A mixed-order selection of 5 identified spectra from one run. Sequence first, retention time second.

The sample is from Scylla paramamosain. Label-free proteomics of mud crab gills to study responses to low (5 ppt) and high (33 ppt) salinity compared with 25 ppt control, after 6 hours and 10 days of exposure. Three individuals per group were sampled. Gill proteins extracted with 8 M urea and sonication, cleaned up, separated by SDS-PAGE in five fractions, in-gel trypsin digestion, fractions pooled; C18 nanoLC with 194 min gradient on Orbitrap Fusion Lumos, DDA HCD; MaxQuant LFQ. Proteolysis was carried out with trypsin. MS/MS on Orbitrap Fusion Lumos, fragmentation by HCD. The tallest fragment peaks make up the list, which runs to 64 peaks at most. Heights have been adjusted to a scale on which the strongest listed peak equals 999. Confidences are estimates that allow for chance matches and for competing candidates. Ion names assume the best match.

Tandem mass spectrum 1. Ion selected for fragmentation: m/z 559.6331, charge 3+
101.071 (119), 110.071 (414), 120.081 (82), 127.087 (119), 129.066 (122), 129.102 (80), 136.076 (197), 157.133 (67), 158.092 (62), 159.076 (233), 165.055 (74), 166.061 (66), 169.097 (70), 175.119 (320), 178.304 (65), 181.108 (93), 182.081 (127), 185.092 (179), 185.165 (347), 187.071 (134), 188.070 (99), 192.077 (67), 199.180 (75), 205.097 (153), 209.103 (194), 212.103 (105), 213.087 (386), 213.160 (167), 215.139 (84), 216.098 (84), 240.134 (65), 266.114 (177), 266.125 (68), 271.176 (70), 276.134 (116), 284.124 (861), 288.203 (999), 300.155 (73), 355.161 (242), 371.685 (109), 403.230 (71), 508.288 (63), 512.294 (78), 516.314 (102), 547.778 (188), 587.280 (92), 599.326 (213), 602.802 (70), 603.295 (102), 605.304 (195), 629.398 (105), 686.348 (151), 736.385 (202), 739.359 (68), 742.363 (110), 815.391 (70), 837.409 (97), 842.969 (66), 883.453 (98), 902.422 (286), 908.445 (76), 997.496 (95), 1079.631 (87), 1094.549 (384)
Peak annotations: 175.119: y1, 512.294: y4, 599.326: y5, 736.385: y6, 883.453: y7, 997.496: y8, 1094.549: y9, 547.778: y9++, 213.160: b2, 158.092: y1-NH3, 602.802: y10-H2O++, 603.295: y10-NH3++, 185.165: a2, 355.161: internal-EQP, 101.071: imm Q, 110.071: imm H, 120.081: imm F
Candidates: {"VLLEQPNFHSHTVR": "almost certain, 99%"}
Retention time: 29.7 min

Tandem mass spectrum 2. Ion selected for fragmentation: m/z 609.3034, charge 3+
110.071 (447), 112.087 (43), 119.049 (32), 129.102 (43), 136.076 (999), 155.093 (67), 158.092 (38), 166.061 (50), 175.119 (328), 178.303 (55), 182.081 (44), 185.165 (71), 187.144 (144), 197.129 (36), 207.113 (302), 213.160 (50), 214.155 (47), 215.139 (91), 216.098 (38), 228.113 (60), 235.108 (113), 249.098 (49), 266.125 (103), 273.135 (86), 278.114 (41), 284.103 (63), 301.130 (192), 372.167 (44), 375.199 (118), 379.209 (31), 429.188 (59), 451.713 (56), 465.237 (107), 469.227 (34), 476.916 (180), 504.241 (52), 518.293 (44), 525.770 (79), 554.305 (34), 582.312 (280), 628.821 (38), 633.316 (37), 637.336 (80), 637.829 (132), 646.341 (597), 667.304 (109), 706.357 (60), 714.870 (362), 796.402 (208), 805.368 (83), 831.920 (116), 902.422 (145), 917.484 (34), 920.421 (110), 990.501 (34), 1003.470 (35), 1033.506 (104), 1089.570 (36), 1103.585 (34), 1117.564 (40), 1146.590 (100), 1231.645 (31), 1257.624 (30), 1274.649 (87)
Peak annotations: 175.119: y1, 375.199: y3, 504.241: y4, 667.304: y5, 469.227: y7++, 525.770: y8++, 582.312: y9++, 646.341: y10++, 714.870: y11++, 476.916: y11+++, 796.402: y12++, 831.920: y13++, 235.108: b2, 158.092: y1-NH3, 920.421: y7-NH3, 1033.506: y8-NH3, 1146.590: y9-NH3, 1274.649: y10-NH3, 637.336: y10-H2O++, 637.829: y10-NH3++, 706.357: y11-NH3++, 207.113: a2, 266.125: internal-HQ, 273.135: internal-YH-CO, 301.130: internal-YH, 372.167: internal-AYH, 379.209: internal-HQL, 429.188: internal-YHQ, 110.071: imm H, 112.087: imm R-NH3, 136.076: imm Y
Candidates: {"YAYHQLLNRYEAER": "almost certain, 99%"}
Retention time: 21.1 min

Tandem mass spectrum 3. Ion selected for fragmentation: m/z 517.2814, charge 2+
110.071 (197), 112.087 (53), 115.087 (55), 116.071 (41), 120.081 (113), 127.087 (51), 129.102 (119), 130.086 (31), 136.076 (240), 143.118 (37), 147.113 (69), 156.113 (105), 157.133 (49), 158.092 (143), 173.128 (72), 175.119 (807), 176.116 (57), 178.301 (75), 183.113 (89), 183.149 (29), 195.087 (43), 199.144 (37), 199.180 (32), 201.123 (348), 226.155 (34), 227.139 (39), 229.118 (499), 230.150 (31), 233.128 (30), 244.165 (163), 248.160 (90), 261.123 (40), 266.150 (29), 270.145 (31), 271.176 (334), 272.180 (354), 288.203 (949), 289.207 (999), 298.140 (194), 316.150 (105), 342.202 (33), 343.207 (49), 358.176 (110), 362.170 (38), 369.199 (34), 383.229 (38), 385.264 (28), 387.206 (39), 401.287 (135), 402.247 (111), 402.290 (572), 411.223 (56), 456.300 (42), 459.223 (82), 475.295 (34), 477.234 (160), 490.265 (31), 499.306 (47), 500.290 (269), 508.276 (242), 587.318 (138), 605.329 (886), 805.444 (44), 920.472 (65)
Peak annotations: 147.113: y1, 248.160: y2, 411.223: y3, 508.276: y4, 605.329: y5, 805.444: y7, 920.472: y8, 229.118: b2, 316.150: b3, 129.102: y1-H2O, 130.086: y1-NH3, 230.150: y2-H2O, 490.265: y4-H2O, 587.318: y5-H2O, 298.140: b3-H2O, 201.123: a2, 358.176: internal-PPY, 362.170: internal-PYT, 459.223: internal-PPYT, 136.076: imm Y
Candidates: {"IDSLPPYTK": "almost certain, 99%"}
Retention time: 24.3 min

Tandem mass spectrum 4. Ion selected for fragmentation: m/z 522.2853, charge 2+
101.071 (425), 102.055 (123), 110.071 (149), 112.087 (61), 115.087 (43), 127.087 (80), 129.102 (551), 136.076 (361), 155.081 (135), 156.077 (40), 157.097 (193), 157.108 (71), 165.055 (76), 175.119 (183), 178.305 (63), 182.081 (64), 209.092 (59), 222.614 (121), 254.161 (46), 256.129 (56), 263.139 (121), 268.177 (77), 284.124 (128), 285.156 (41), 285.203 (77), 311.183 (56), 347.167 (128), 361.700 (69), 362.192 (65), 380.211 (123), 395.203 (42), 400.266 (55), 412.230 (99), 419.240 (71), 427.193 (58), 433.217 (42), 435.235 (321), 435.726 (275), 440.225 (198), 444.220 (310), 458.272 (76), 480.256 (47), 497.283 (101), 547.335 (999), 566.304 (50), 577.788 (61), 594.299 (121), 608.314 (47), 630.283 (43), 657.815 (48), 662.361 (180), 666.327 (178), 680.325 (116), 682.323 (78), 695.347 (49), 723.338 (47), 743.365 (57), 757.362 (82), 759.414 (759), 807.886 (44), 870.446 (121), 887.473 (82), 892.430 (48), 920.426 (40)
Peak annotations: 263.139: y2, 419.240: y3, 547.335: y4, 662.361: y5, 759.414: y6, 380.211: y6++, 887.473: y7, 157.097: b2, 285.156: b3, 870.446: y7-NH3, 435.235: y7-H2O++, 435.726: y7-NH3++, 129.102: a2, 254.161: internal-RP, 285.203: internal-KR, 497.283: internal-PDKR, 101.071: imm Q, 112.087: imm R-NH3
Candidates: {"GVQPDKRPF": "almost certain, 99%"}
Retention time: 15.0 min

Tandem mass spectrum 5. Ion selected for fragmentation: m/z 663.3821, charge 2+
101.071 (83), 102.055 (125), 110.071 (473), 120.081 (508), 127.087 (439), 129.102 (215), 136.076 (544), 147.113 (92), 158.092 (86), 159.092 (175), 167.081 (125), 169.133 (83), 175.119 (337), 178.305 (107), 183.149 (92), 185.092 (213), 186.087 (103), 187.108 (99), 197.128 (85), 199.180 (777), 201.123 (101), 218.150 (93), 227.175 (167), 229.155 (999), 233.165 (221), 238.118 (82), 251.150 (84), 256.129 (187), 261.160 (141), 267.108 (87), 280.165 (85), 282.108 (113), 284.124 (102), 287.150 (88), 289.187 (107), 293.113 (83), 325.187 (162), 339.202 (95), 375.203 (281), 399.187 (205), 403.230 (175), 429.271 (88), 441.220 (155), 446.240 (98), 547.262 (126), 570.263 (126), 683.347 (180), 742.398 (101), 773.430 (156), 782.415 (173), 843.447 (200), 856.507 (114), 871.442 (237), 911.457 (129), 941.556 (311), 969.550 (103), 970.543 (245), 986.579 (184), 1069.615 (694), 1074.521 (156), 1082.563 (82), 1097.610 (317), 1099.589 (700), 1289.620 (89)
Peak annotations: 229.155: y2, 856.507: y7, 970.543: y8, 1099.589: y9, 227.175: b2, 773.430: b6, 969.550: b8, 1097.610: b9, 339.202: y3-H2O, 1082.563: y9-NH3, 199.180: a2, 941.556: a8, 1069.615: a9, 325.187: internal-PVQ, 547.262: internal-ENFR, 101.071: imm Q, 102.055: imm E, 120.081: imm F
Candidates: {"LIENFRPVQPL": "almost certain, 99%"}
Retention time: 43.6 min